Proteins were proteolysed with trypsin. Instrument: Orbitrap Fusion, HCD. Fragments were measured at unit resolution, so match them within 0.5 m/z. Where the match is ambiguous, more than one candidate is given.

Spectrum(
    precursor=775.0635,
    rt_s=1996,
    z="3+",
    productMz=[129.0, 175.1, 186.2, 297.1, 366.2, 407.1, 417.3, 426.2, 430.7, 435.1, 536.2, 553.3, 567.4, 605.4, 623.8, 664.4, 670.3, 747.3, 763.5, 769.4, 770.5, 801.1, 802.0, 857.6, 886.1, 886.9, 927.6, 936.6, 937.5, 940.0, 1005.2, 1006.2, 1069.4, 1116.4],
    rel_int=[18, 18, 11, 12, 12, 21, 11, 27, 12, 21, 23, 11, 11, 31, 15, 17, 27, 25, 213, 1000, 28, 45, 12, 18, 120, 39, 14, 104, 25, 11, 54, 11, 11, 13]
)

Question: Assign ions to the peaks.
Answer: 801.1 = y14²⁺; 886.1 = y16²⁺ +GI; 936.6 = y17²⁺ +T; 1005.2 = y18²⁺ +H; 670.3 = y18³⁺; 426.2 = b8²⁺; 435.1 = b4-NH3; 536.2 = b5-NH3; 769.4 = p-H2O³⁺

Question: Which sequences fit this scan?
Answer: QGEHTGIQLILSGEESQRGQR
Reliability: 99%

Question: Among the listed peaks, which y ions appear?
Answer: y14, y16, y17 and y18.